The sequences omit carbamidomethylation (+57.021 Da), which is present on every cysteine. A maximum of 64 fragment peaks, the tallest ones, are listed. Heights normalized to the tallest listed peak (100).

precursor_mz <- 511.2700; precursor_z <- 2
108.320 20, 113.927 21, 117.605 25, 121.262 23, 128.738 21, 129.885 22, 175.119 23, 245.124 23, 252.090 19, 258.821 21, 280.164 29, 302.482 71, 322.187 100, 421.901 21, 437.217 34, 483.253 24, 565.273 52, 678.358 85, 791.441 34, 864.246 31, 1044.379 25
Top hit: ETLLQDFR, probability 0.99
Modifications: none; Chemical formula: C45H72N12O15; Calculated monoisotopic mass: 1020.5240 Da; Explained intensity: 45%; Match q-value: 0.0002; Organism: Homo sapiens; Neutral mass: 1020.525 Da; Residues whose order the peaks leave open: E1-T2
Fragment annotation:
- 322.187: y2
- 678.358: y5
- 565.273: y4
- 791.441: y6
- 437.217: y3
- 175.119: y1

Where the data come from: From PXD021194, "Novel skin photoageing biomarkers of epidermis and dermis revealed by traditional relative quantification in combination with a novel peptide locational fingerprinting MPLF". Organism: Homo sapiens. The protein sample was treated with trypsin for digestion. MS instrument: Q Exactive.